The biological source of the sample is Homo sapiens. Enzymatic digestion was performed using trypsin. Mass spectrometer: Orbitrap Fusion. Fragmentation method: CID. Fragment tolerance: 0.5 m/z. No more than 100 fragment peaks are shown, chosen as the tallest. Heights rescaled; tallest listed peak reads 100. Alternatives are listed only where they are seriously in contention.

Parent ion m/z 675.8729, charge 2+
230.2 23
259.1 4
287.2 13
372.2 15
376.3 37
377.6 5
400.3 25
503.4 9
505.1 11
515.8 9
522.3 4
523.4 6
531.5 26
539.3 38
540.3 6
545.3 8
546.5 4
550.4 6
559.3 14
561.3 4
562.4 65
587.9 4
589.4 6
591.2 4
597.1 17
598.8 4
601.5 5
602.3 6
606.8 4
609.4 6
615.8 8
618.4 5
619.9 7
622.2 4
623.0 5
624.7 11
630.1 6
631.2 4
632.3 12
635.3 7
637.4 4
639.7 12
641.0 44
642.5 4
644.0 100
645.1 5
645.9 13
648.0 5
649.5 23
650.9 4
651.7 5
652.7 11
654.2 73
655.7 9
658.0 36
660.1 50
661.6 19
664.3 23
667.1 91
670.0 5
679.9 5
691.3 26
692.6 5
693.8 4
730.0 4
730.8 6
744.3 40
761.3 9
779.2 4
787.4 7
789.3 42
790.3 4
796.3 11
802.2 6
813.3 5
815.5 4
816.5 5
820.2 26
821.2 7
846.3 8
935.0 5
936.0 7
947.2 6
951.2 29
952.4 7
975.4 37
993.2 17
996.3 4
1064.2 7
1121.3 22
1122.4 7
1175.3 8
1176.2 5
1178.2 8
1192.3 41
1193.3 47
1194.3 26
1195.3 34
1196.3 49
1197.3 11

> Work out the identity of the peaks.
376.3 y1 +K[TMT6plex]; 505.1 y2 +E; 562.4 y3 +G; 691.3 y4 +E; 820.2 y5 +E; 951.2 y6 +M; 287.2 b1 +[TMT6plex]-G; 400.3 b2 +L; 531.5 b3 +M; 660.1 b4 +E; 789.3 b5 +E; 846.3 b6 +G; 975.4 b7 +E; 545.3 y3-NH3; 259.1 a1; 372.2 a2; 503.4 a3; 632.3 a4; 761.3 a5; 667.1 precursor-H2O^2; 790.3 b5+i; 821.2 y5+i; 952.4 y6+i

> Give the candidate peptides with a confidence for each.
[TMT6plex]-GLMEEGEK[TMT6plex] (confidence 99%)

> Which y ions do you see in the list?
y1, y2, y3, y4, y5 and y6.

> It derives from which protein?
TATA element modulatory factor (TMF1, P82094), residues 557 to 564.